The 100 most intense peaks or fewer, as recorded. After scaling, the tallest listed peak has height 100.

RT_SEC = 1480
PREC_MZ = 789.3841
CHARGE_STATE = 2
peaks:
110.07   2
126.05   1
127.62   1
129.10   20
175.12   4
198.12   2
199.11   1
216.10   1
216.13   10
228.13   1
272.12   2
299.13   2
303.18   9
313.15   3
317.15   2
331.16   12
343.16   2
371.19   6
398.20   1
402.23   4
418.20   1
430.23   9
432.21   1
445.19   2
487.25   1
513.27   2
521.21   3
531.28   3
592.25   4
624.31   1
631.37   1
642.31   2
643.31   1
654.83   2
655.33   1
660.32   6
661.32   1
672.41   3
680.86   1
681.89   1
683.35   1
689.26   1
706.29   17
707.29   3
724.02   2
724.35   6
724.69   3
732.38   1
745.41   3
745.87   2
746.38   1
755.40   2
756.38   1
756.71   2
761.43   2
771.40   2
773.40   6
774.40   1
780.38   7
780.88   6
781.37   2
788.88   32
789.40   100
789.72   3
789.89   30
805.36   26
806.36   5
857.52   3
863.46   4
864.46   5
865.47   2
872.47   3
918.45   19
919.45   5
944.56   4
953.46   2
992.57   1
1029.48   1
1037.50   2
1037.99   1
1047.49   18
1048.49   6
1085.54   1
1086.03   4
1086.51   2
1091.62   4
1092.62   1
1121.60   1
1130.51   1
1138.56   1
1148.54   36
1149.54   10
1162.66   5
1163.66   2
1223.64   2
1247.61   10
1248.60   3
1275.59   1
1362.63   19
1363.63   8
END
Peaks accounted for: {"175.12": "y1 +R", "303.18": "y3 +AG", "418.20": "y4 +D", "521.21": "y5 +C", "592.25": "y6 +A", "706.29": "y7 +N", "805.36": "y8 +V", "918.45": "y9 +I", "1047.49": "y10 +E", "1148.54": "y11 +T", "1247.61": "y12 +V", "1362.63": "y13 +D", "745.87": "y14 2+ +K", "216.13": "b2 +SK", "331.16": "b3 +D", "430.23": "b4 +V", "531.28": "b5 +T", "660.32": "b6 +E", "773.40": "b7 +I", "872.47": "b8 +V", "1275.59": "b12", "689.26": "y7-NH3", "1029.48": "y10-H2O", "198.12": "b2-H2O", "199.11": "b2-NH3", "313.15": "b3-H2O", "513.27": "b5-H2O", "642.31": "b6-H2O", "755.40": "b7-H2O", "756.38": "b7-NH3", "402.23": "a4", "745.41": "a7", "780.38": "precursor-H2O 2+", "445.19": "internal DVTE", "643.31": "b6-H2O 13C", "661.32": "b6 13C", "707.29": "y7 13C", "774.40": "b7 13C", "806.36": "y8 13C", "919.45": "y9 13C", "1048.49": "y10 13C", "1149.54": "y11 13C", "1248.60": "y12 13C", "1363.63": "y13 13C"}
Peptide candidates: {"SKDVTEIVNACDAGR": "99%"}
Molecular formula: C63H108N20O25S
Theoretical neutral mass: 1576.7515 Da
Mass error: +1.3 ppm
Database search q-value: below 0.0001
Species: Akkermansia muciniphila
Observed mass: 1576.754 Da

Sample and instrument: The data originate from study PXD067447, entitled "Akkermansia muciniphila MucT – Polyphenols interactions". Species sampled: Akkermansia muciniphila ATCC BAA-835. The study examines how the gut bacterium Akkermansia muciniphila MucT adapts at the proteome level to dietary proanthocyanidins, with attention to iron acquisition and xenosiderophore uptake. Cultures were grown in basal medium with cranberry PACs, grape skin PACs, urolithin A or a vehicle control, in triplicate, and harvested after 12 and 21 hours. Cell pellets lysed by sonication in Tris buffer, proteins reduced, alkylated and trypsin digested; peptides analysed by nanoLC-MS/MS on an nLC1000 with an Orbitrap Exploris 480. Sample details: strain: MucT (ATCC BAA-835); material: cells; medium: basal medium; treatment: vehicle control; time: 12 h. Digestion: trypsin. Fragmentation: HCD; instrument: Orbitrap Exploris 480.